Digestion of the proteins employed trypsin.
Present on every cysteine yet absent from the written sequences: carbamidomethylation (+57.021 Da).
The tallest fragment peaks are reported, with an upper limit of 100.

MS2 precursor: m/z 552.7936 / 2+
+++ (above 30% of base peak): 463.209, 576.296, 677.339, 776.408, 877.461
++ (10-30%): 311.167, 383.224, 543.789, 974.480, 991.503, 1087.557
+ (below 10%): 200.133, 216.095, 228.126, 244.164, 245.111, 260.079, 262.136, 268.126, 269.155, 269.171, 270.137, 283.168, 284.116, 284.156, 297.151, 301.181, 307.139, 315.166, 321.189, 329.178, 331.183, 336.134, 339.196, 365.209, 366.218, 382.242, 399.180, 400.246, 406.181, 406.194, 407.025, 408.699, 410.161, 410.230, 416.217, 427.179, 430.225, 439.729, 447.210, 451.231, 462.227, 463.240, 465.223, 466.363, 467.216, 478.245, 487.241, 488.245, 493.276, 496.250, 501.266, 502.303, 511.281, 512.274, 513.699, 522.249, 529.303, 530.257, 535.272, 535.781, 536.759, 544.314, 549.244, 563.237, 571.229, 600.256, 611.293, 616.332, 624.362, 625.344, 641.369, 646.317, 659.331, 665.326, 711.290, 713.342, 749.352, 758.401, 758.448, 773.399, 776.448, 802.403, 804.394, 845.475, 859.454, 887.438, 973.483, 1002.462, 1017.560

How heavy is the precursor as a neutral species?
By the relation M = (m/z − 1.00728) × 2, M is 1103.573 Da.

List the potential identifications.
1. INTVTIGSGDK, probability 99%

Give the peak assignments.
216.095,int(NT)
245.111,y2-17
262.136,y2
297.151,int(NTV-18)
301.181,a3
311.167,b3-18
315.166,int(NTV)
329.178,b3
406.194,y4
410.230,b4-18
430.225,y9-18^2
463.209,y5
487.241,y10-18^2
496.250,y10^2
511.281,b5-18
512.274,b5-17
529.303,b5
543.789,prec-18^2
576.296,y6
624.362,b6-18
625.344,b6-17
659.331,y7-18
677.339,y7
758.401,y8-18
776.408,y8
859.454,y9-18
877.461,y9
973.483,y10-18
974.480,y10-17
991.503,y10

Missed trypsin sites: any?
No.

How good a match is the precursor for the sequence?
Error -8.7 ppm vs. calculated m/z 552.7984.

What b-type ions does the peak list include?
b3 and b5.